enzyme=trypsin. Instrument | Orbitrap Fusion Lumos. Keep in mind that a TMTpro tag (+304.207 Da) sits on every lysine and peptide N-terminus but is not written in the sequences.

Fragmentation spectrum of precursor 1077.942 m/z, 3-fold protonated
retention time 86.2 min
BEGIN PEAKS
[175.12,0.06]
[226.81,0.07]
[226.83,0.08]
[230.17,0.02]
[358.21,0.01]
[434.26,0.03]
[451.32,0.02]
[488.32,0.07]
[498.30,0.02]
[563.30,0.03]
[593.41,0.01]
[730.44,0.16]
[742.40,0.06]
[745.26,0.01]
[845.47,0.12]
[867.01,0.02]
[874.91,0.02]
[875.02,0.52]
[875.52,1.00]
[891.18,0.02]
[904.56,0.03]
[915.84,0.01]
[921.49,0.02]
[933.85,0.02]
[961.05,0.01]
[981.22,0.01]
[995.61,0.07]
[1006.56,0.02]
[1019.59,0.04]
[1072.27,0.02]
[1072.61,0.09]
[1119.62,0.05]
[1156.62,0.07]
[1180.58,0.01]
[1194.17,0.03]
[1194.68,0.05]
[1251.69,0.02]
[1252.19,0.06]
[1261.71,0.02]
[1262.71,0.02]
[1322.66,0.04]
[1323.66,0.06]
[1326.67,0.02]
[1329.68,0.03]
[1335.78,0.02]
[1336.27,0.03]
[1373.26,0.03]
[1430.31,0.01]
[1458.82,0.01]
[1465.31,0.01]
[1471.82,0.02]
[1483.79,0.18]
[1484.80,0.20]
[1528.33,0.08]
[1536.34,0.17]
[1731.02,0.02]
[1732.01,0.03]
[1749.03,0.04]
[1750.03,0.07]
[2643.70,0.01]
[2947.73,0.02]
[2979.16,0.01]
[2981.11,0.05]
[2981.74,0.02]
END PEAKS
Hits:
1. EEKPEFDPILLRPVDDLELTVR - good
Molecular formula: C134[13C]14H241N31[15N]4O44
Explained intensity: 69%
Bond coverage: 9 of 21
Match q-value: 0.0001
Ion assignments:
  875.52 y15++ iso1
  875.02 y15++
  1484.80 b7 iso1
  1483.79 b7
  730.44 y6
  845.47 y7
  1750.03 y15 iso1
  488.32 y4
  995.61 b3
  1156.62 y10
  742.40 b7++
  175.12 y1
  1194.68 b15++ iso1
  1749.03 y15
  1732.01 y15-NH3
  563.30 b2
  434.26 b1
  1194.17 b15++
  1072.27 p-NH3+++
  1251.69 b16++
  498.30 b3++
  1731.02 y15-H2O
  358.21 y3-NH3
  593.41 int. PILLR